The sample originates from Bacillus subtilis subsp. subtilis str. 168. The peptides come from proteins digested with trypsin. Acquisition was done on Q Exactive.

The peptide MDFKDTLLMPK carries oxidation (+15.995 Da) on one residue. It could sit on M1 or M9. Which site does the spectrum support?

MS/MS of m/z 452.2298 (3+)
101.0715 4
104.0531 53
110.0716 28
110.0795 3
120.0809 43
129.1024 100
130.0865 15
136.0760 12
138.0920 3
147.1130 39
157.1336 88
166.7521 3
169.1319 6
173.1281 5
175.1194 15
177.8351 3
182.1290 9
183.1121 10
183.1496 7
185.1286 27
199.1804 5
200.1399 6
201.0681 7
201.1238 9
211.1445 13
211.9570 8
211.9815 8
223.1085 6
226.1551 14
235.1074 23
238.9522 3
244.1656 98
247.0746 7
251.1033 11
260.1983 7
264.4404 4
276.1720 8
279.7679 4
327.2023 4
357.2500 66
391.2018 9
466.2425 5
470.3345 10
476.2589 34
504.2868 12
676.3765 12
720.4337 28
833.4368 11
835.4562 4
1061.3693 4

With the modification on M9 there is a fit to y3 at 391.2018, y4 at 504.2868 and y7 at 833.4368; with it on M1 there is not. The site is M9, and the peptide is written MDFKDTLLM[+15.9949]PK.

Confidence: 0.99
Annotated peaks: 147.11 y1 | 244.17 y2 | 391.20 y3 | 504.29 y4 | 833.44 y7 | 247.07 b2 | 129.10 y1-H2O | 130.09 y1-NH3 | 226.16 y2-H2O | 327.20 y3-CH4SO | 104.05 imm. M | 120.08 imm. F